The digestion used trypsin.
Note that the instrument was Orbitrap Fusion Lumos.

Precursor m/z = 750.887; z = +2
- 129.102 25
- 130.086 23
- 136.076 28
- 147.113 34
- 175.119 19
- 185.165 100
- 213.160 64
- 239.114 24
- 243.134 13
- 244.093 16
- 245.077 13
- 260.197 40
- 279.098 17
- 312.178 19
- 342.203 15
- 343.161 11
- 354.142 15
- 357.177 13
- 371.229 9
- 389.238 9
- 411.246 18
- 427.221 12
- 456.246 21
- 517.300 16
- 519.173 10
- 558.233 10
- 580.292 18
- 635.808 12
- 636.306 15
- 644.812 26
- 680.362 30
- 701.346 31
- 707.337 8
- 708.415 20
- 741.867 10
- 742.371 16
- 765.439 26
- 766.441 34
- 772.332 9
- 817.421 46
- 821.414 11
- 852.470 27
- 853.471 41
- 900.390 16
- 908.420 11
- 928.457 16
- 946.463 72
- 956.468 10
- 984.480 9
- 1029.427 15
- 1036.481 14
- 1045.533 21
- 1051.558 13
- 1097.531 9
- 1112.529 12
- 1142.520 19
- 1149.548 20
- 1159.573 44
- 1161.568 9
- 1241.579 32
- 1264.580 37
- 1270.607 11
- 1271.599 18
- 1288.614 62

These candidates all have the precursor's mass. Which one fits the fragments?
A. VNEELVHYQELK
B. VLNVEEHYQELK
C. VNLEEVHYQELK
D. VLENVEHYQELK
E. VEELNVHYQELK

D. Series b and y, matched ions: 12 for A, 15 for B, 13 for C, 19 for D and 11 for E.

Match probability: 0.99
Ions assigned: y1 = 147.113; y2 = 260.197; y3 = 389.238; y4 = 517.300; y5 = 680.362; y6 = 817.421; y7 = 946.463; y8 = 1045.533; y9 = 1159.573; y9^2 = 580.292; y10 = 1288.614; y10^2 = 644.812; b2 = 213.160; b3 = 342.203; b4 = 456.246; b7 = 821.414; b8 = 984.480; b9 = 1112.529; b10 = 1241.579; y1-18 = 129.102; y1-17 = 130.086; y3-18 = 371.229; y7-18 = 928.457; y10-18 = 1270.607; y10-17 = 1271.599; y10-18^2 = 635.808; a2 = 185.165; prec-17^2 = 742.371; internal-LE = 243.134; internal-EN = 244.093; internal-ENV = 343.161; internal-LEN = 357.177; internal-EHYQ = 558.233; imm Y = 136.076; y10-18^2 isotope = 636.306